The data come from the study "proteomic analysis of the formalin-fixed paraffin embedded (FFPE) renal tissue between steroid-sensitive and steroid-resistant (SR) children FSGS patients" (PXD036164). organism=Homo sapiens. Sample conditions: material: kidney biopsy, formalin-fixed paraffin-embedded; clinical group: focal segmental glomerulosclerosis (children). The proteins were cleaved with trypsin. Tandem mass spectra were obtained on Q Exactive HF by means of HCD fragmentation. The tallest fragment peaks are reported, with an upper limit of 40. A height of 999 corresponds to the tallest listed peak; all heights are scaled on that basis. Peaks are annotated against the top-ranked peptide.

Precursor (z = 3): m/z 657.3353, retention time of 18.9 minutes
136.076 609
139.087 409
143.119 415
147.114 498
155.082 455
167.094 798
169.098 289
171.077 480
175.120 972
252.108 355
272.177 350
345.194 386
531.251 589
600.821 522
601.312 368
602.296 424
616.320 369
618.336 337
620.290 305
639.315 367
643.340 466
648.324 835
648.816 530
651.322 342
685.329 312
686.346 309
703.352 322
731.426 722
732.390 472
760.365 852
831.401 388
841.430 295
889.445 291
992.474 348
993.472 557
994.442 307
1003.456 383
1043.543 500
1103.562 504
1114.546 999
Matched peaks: 167.09 = a1 | 731.43 = b7 | 147.11 = y1 | 1003.46 = y9 | 252.11 = b2 | 651.32 = p-H2O³⁺ | 618.34 = b6 | 620.29 = y11²⁺
Suggested sequence: H(cam)GPVGLLHVDAHTDTTDK
Estimated probability: 25%
Next best: (cam)-HGPVGLLHVDAHTDTTDK (prob. 10%); none of these (prob. 65%)
Precursor neutral mass: 1968.984 Da